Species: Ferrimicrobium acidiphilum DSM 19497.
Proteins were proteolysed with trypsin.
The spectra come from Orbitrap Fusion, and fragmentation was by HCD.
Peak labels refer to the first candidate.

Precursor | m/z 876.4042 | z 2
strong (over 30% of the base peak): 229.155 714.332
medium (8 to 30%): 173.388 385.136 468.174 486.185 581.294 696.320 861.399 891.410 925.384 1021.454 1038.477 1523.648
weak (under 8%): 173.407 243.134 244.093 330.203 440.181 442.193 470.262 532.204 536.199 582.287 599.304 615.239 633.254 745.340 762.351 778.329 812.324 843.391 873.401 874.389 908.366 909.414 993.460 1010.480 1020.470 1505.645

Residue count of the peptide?
Its length is 15 residues.

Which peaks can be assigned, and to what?
229.16 is y(2); 330.20 is y(3); 714.33 is y(7); 861.40 is y(8); 243.13 is b(2); 470.26 is b(4); 599.30 is b(5); 891.41 is b(7); 1038.48 is b(8); 1523.65 is b(13); 696.32 is y(7)-H2O; 843.39 is y(8)-H2O; 581.29 is b(5)-H2O; 745.34 is b(6)-NH3; 873.40 is b(7)-H2O; 874.39 is b(7)-NH3; 1020.47 is b(8)-H2O; 1021.45 is b(8)-NH3; 1505.65 is b(13)-H2O; 1010.48 is a(8); 244.09 is int(NE); 385.14 is int(PGDD); 440.18 is int(YEF); 486.19 is int(PGDDT); 536.20 is int(NEYE)

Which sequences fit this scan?
ELLNEYEFPGDDTPI [very strong, 99%]